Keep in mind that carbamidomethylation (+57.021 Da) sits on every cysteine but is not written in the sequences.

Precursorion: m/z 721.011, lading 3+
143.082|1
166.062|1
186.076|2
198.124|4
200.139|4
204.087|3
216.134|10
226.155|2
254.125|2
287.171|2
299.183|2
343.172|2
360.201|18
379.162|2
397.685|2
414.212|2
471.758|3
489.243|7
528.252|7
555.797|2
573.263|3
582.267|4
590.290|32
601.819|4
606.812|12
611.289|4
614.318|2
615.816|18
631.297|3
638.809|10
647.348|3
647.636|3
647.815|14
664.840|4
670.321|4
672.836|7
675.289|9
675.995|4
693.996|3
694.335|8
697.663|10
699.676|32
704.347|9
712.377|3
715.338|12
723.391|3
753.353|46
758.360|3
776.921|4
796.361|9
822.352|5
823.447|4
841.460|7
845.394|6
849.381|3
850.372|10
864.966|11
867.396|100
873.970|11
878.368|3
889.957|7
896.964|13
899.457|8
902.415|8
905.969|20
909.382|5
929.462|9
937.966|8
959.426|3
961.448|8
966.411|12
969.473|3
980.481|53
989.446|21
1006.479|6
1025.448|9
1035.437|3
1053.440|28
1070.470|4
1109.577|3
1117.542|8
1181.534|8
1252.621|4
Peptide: AARDNM(ox)FSGSKINYTENRA
Est. probability: 99%
Intensity explained: 66%
Bonds covered: 15 of 18
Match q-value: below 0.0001
Explained peaks: {"b2": 143.082, "internal SK-H2O": 198.124, "internal SK": 216.134, "b3": 299.183, "y3-NH3": 343.172, "y3": 360.201, "internal NYT": 379.162, "b4": 414.212, "y4": 489.243, "b5": 528.252, "y5-NH3": 573.263, "b11-H2O^2+": 582.267, "y5": 590.290, "b6-CH4SO": 611.289, "b12-H2O^2+": 638.809, "b12^2+": 647.815, "b6": 675.289, "p-CH4SO^3+": 699.676, "p-NH3^3+": 715.338, "y6": 753.353, "b7-CH4SO": 758.360, "b7": 822.352, "b8-CH4SO": 845.394, "y7-H2O": 849.381, "y7-NH3": 850.372, "y7": 867.396, "b9-CH4SO": 902.415, "b8": 909.382, "b9": 966.411, "y8": 980.481, "b10-CH4SO": 989.446, "a10": 1025.448, "b10-H2O": 1035.437, "b10": 1053.440, "b11-CH4SO": 1117.542, "b11": 1181.534, "y11": 1252.621}

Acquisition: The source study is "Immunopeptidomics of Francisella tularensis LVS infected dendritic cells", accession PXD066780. The spectra come from peptides that were not subjected to protease digestion. Which instrument? Q Exactive.